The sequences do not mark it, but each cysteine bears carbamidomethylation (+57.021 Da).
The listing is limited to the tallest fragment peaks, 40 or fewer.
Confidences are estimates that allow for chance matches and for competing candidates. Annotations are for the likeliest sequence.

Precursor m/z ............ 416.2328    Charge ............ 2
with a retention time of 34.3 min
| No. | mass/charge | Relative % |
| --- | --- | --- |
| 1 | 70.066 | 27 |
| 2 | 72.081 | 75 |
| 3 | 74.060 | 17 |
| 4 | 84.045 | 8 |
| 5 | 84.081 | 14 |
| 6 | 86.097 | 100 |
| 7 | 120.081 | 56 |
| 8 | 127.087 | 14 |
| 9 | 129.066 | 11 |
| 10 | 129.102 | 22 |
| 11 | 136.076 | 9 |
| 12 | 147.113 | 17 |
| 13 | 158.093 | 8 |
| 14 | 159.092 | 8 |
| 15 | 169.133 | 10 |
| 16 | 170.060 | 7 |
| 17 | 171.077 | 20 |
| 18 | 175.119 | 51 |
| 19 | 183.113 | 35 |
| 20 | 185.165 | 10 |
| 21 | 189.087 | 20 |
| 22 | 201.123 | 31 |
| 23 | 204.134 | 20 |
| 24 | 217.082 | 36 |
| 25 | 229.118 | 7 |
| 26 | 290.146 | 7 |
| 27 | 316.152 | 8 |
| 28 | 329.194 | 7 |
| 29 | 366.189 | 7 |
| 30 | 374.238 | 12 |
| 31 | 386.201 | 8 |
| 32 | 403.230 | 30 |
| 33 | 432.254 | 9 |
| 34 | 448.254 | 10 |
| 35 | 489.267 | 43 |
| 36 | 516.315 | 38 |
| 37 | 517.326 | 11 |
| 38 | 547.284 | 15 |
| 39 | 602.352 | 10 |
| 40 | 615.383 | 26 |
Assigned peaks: {"Imm-L/I": 86.10, "Imm-V": 72.08, "y1": 175.12, "y4": 516.32, "b2": 217.08, "internal-LD-CO": 201.12, "y3": 403.23, "y5": 615.38, "a2": 189.09, "a1": 74.06, "y1-NH3": 158.09, "y3-NH3": 386.20, "b3": 316.15, "internal-LD": 229.12, "y2": 290.15}
Proposed sequence: TDVILDR
How sure: 99%
Close rivals: n/a
Theoretical neutral mass: 830.4498 Da; Precursor error: +1.5 ppm; Cleavages seen: 5 of 6; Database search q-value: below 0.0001; Residues the ladder does not order: T1-D2

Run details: The sample originates from Homo sapiens. Digested with trypsin. Mass spectrometer Q Exactive HF, fragmentation HCD.